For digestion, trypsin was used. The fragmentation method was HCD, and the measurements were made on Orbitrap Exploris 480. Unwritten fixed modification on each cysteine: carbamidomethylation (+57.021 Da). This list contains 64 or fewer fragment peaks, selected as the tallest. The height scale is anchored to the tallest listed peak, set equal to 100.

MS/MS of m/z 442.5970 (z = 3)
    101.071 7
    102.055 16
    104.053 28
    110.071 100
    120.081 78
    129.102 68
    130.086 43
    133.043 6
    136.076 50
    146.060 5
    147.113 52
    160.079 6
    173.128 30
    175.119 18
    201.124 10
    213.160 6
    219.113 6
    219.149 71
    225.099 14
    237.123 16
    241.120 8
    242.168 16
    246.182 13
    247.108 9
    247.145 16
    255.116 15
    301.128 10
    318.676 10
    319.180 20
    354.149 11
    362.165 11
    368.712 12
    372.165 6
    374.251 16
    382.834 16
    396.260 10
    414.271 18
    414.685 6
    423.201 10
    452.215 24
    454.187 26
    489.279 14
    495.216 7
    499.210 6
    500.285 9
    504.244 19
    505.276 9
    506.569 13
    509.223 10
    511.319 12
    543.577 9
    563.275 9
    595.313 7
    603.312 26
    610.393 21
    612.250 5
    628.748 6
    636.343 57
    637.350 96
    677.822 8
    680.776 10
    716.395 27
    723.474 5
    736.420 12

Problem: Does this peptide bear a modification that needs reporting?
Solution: None to report.

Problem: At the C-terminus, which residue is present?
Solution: Residue: lysine (K).

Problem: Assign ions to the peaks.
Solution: 147.11 y1 | 504.24 y4 | 603.31 y5 | 716.40 y6 | 500.29 y9++ | 414.27 b4 | 511.32 b5 | 610.39 b6 | 723.47 b7 | 129.10 y1-H2O | 130.09 y1-NH3 | 396.26 b4-H2O | 102.06 immonium E

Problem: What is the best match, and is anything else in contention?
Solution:
1) KVVSPVLVNNEK (confidence 0.99)

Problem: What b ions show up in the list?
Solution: b4, b5, b6 and b7.